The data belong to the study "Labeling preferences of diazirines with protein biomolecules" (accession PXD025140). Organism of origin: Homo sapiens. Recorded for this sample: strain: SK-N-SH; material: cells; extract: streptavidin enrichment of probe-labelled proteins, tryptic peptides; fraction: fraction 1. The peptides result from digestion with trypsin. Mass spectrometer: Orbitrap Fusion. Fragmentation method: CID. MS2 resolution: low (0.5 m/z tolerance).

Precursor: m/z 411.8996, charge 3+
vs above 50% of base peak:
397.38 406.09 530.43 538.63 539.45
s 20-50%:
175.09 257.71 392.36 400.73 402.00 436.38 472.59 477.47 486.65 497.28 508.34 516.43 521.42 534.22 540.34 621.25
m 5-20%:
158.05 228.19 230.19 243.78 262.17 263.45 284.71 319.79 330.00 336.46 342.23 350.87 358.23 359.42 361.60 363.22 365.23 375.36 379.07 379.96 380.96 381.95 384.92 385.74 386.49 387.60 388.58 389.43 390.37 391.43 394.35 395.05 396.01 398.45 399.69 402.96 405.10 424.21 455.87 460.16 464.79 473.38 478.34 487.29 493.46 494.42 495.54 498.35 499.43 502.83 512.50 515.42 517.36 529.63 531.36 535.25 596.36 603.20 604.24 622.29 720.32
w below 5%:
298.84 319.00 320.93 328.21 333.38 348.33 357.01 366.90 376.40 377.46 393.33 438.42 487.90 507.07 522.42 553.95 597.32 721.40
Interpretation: [+229.1629]-QRVSGNTSR, 0.99
Modifications: a TMT 6/10/11-plex tag on the N-terminus
Formula: C46[13C]4H89N18[15N]O17
Bond coverage: 7 of 8
Protein: Heterogeneous nuclear ribonucleoproteins C1/C2 (HNRNPC, P07910)
Position in protein: 159-167
Organism: Homo sapiens
Precursor neutral mass: 1232.677 Da
Peak identities:
| m/z | ion |
|---|---|
| 158.05 | y1-17 |
| 175.09 | y1 |
| 257.71 | b2(2+) |
| 262.17 | y2 |
| 358.23 | b1 |
| 363.22 | y3 |
| 406.09 | p-18(3+) |
| 436.38 | b6(2+) |
| 486.65 | b7(2+) |
| 497.28 | b2-17 |
| 498.35 | b2-17+i |
| 530.43 | b8(2+) |
| 534.22 | y5 |
| 535.25 | y5+i |
| 596.36 | b3-17 |
| 597.32 | b3-17+i |
| 621.25 | y6 |
| 622.29 | y6+i |
| 720.32 | y7 |
| 721.40 | y7+i |